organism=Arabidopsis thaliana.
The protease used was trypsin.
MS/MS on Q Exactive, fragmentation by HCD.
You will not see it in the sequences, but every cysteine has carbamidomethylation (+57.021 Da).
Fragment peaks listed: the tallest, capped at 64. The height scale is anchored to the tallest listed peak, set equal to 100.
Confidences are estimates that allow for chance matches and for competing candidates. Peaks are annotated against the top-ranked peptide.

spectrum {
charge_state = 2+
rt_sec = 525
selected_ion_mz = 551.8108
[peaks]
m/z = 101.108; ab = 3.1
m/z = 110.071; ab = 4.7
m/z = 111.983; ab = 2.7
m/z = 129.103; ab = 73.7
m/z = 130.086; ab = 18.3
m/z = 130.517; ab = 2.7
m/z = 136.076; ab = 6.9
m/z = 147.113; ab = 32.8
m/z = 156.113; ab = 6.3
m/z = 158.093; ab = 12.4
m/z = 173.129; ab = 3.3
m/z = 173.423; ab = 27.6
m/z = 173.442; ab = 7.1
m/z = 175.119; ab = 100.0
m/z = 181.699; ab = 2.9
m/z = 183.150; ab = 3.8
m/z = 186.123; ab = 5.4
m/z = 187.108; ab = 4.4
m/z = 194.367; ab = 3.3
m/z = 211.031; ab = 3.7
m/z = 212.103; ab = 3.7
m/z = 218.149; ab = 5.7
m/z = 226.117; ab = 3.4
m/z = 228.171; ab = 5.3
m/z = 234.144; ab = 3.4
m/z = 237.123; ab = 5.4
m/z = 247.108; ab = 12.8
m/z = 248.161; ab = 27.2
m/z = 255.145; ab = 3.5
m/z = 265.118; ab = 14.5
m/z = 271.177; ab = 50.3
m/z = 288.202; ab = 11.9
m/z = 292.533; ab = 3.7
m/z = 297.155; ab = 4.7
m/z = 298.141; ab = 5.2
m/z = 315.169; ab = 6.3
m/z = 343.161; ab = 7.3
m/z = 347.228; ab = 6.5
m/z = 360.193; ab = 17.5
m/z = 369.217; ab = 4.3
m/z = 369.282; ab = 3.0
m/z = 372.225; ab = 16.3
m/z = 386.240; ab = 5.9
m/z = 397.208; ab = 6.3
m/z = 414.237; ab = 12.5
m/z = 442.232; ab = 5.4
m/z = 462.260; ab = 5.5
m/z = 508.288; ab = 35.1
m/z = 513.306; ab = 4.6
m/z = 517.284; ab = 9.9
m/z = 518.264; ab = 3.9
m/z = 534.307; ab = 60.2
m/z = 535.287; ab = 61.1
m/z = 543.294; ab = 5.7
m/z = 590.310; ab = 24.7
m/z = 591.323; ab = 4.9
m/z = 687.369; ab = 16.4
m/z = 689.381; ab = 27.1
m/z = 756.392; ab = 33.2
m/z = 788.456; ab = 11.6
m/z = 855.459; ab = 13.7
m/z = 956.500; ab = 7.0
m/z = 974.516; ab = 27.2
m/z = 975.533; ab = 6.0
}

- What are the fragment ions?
  147.113 [y1] | 248.161 [y2] | 347.228 [y3] | 462.260 [y4] | 590.310 [y6] | 689.381 [y7] | 788.456 [y8] | 974.516 [y10] | 186.123 [b2] | 315.169 [b3] | 414.237 [b4] | 513.306 [b5] | 756.392 [b8] | 855.459 [b9] | 956.500 [b10] | 129.103 [y1-H2O] | 130.086 [y1-NH3] | 297.155 [b3-H2O] | 298.141 [b3-NH3] | 397.208 [b4-NH3] | 101.108 [a1] | 386.240 [a4] | 543.294 [prec-NH3++] | 343.161 [int. VGAD]

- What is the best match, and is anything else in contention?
  KGEVVGADVTK
Match confidence: 0.99

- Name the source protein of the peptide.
  Thioredoxin O1, mitochondrial (At2g35010, O64764), residues 174 to 184.

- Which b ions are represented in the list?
  b2, b3, b4, b5, b8, b9 and b10.

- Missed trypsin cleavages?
  1, after K1.